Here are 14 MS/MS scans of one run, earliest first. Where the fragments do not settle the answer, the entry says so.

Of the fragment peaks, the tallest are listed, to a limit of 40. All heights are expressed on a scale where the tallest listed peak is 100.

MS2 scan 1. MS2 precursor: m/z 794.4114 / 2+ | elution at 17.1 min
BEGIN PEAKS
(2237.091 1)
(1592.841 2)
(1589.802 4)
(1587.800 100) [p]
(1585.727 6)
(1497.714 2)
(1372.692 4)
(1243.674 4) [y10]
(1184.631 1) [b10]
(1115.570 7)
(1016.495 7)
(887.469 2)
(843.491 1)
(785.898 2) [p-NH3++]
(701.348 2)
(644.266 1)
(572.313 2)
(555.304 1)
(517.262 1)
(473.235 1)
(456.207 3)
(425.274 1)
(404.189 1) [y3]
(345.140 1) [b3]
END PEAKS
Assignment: QSEQVEKNKINN[Deamidated]R
Reliability: unlikely
Next best: ESQLKDLEAENRR (unlikely); QSEQVEKNKIN[Deamidated]NR (unlikely)

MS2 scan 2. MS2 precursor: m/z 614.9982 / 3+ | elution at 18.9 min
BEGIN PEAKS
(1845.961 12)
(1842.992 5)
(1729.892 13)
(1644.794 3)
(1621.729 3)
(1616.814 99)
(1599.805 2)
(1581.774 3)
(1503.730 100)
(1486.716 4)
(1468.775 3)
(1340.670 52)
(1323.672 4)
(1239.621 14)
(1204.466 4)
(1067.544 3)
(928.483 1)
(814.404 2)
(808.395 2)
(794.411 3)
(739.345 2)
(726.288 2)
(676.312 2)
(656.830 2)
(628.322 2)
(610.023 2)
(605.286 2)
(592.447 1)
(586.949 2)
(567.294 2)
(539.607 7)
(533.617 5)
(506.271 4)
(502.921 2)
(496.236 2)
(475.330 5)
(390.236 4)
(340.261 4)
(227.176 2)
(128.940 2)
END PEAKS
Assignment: unassigned

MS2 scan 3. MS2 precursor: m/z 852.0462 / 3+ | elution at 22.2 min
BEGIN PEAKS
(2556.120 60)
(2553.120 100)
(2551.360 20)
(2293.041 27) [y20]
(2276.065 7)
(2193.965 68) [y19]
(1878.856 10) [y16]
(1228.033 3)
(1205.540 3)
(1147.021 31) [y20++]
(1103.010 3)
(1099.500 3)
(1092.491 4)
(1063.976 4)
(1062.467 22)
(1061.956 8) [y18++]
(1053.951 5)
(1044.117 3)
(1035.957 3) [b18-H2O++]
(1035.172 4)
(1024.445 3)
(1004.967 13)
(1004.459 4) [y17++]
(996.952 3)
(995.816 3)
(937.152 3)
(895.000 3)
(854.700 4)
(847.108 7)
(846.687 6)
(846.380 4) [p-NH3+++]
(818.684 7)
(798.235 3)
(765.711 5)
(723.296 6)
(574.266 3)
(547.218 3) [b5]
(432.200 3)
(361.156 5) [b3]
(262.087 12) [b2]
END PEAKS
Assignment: TC[Carbamidomethyl]VADESAENC[Carbamidomethyl]DKSLH[Carbamidomethyl]TLFGDK
Reliability: unlikely
Next best: TC[Carbamidomethyl]VADESAENC[Carbamidomethyl]DK[Carbamidomethyl]SLHTLFGDK (unlikely); TC[Carbamidomethyl]VADESAE[Carbamidomethyl]NC[Carbamidomethyl]DKSLHTLFGDK (unlikely); TC[Carbamidomethyl]VADESAENC[Carbamidomethyl]D[Carbamidomethyl]KSLHTLFGDK (unlikely)

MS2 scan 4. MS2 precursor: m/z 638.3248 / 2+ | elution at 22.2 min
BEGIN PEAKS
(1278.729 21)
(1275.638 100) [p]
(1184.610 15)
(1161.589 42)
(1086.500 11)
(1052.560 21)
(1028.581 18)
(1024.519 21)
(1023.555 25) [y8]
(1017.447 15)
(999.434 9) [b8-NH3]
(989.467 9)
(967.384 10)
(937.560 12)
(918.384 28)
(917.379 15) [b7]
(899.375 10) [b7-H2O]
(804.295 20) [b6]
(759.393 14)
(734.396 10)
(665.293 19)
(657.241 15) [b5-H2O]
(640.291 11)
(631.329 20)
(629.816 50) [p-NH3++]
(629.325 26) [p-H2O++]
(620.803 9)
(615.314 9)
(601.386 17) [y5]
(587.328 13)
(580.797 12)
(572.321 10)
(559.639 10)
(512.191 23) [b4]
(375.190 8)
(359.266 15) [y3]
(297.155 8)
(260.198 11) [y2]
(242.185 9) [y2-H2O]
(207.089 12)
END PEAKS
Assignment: N[Deamidated]HMQYEIVIK
Reliability: confident
Formula: C57H90N14O17S | Precursor error: +1.7 ppm

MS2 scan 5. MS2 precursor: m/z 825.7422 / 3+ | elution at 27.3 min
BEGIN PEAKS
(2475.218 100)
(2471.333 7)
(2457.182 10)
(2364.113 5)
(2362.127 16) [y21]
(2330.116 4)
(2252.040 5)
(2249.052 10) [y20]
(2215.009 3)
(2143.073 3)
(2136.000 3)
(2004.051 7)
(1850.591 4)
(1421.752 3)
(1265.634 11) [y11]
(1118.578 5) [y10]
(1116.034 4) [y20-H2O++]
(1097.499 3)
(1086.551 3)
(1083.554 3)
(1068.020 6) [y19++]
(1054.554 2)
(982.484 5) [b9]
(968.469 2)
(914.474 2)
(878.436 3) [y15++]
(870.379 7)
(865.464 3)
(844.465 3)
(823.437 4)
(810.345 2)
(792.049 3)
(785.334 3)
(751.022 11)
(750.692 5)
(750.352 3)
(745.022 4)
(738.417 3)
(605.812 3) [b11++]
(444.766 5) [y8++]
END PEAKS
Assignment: ILNNGHAFN[Deamidated]VEFDDSQDKAVLK
Reliability: likely
Next best: ILNN[Deamidated]GHAFNVEFDDSQDKAVLK (unlikely)

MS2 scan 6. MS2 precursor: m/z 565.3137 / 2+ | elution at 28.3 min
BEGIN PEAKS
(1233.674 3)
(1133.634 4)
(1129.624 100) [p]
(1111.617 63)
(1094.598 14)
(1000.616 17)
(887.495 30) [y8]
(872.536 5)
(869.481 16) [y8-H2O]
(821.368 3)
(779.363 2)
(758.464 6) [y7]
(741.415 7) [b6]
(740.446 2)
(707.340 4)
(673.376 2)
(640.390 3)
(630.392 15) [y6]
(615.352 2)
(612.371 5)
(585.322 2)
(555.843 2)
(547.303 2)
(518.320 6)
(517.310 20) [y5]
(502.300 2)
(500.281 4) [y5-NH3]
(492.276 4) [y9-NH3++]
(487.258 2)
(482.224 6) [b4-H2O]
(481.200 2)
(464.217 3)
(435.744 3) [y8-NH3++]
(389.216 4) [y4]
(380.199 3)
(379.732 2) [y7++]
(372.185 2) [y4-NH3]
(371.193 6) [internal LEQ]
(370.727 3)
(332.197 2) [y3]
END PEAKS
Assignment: ELEQLKGQGK
Reliability: confident
Formula: C48H84N14O17 | Precursor error: -0.9 ppm

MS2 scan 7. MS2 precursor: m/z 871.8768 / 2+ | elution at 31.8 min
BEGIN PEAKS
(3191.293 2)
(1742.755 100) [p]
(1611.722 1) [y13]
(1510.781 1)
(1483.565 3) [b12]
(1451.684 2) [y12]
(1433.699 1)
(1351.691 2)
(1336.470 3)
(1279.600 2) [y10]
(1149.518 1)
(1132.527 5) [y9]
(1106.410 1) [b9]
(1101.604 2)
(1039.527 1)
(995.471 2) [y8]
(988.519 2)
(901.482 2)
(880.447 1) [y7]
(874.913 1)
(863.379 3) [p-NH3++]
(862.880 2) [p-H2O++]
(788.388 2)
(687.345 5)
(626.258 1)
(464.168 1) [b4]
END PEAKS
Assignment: MC[Carbamidomethyl]TAFHDNEETFLK
Reliability: confident
Formula: C75H111N19O25S2 | Precursor error: -2.8 ppm

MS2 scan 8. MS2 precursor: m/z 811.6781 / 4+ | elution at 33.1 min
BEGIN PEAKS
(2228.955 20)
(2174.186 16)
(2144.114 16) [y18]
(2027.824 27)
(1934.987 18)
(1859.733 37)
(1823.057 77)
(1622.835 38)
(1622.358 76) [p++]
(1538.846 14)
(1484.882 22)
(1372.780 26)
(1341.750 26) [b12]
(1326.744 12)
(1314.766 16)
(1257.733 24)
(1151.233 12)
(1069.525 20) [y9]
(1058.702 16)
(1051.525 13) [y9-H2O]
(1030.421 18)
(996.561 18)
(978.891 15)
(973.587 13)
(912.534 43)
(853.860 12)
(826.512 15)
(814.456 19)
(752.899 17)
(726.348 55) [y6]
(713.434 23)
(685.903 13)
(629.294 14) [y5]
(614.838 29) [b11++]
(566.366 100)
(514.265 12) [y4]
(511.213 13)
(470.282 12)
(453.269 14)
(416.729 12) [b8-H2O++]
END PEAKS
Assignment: MPPRVPTAIHQLYLDSNKIETIPN[Deamidated]GYFK
Reliability: possible

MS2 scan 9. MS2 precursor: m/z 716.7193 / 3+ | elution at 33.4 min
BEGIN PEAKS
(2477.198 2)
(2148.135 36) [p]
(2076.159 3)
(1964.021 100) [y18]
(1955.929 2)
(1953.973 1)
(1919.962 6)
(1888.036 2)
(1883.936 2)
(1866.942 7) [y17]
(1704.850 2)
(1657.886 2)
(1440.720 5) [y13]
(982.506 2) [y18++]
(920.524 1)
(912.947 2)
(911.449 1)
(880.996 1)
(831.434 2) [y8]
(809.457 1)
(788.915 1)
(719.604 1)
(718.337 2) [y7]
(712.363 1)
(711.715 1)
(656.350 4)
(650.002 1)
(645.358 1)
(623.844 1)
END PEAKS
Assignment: ALPGQLKPFETLLSQNQGGK and a sodium ion in place of a proton (+21.982 Da), position not fixed by the fragments
Reliability: possible

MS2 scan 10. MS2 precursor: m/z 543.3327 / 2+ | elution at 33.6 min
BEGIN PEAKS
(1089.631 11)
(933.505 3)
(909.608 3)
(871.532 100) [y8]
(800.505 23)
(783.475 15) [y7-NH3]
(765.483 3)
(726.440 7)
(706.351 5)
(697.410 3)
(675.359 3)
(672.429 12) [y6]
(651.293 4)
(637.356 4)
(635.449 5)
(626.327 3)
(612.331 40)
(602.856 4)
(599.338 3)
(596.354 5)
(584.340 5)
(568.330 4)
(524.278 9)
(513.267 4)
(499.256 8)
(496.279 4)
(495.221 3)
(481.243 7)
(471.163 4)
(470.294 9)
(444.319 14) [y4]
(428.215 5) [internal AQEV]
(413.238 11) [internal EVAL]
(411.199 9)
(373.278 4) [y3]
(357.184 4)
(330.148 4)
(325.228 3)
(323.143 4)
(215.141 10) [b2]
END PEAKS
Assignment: TLAQEVALLK
Reliability: likely

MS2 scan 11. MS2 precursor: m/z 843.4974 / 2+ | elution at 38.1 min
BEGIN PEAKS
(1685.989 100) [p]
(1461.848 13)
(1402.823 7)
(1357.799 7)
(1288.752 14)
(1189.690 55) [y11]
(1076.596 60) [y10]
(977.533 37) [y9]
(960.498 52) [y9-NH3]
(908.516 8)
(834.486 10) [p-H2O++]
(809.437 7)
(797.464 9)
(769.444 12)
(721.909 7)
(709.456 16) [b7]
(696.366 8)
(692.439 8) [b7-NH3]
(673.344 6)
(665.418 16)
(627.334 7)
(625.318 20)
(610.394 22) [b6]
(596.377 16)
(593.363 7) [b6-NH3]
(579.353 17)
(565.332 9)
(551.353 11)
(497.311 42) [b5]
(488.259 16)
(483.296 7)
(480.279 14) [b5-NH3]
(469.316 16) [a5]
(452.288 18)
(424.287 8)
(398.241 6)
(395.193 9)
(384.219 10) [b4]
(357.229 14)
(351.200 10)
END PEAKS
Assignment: T[Dehydrated]TAKLIVEGAVVEFVK
Reliability: unlikely
Next best: TT[Dehydrated]AKLIVEGAVVEFVK (unlikely)

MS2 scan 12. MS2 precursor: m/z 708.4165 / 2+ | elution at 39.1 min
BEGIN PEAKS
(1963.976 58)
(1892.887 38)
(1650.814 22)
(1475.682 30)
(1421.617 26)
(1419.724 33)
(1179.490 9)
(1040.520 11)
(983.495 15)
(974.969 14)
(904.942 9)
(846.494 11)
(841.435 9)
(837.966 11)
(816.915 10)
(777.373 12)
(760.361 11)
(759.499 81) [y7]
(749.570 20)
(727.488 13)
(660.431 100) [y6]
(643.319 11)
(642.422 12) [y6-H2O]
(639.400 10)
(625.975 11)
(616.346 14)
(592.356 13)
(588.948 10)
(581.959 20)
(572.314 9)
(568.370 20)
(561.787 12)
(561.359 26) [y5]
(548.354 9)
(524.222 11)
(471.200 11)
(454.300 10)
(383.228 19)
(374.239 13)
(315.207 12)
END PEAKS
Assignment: MVNAGAIVVTSLIK
Reliability: possible

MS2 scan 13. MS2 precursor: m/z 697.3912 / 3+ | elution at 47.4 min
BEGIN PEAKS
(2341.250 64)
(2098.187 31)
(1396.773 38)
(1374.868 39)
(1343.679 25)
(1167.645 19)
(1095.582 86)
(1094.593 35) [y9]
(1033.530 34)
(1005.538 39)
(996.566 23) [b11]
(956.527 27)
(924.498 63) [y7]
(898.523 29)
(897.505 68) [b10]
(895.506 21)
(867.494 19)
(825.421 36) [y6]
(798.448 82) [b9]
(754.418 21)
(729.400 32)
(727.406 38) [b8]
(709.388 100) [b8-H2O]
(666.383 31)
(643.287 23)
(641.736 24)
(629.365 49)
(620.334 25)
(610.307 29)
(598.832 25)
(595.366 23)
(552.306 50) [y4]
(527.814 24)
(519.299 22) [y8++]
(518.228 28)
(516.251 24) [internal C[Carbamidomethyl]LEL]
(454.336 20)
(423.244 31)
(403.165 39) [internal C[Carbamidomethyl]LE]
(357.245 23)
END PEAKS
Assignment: PAIATTTAAVVGLVC[Carbamidomethyl]LELYK
Reliability: probable
Formula: C95H160N22O28S | Precursor error: +1.2 ppm

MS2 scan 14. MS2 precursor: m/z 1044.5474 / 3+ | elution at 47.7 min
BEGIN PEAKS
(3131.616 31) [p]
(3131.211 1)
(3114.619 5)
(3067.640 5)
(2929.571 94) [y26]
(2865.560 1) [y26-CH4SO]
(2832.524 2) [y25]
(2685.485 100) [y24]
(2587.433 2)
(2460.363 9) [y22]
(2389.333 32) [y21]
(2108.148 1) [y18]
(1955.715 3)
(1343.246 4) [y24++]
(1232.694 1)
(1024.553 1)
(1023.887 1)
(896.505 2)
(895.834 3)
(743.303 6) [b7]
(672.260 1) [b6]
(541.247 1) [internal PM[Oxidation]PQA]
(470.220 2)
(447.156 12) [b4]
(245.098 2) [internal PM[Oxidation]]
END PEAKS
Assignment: SDPM[Oxidation]PQAPALWIETTAYALLHLLLHEGK
Reliability: unlikely
Next best: SDP[Oxidation]MPQAPALWIETTAYALLHLLLHEGK (unlikely)

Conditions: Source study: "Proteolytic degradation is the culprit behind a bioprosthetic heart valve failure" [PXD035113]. Sample from Homo sapiens. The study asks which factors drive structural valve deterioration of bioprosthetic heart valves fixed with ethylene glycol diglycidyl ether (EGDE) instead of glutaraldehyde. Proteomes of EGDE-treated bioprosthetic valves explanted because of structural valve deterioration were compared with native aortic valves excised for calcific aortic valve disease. Digestion was done with trypsin. MS instrument: maXis.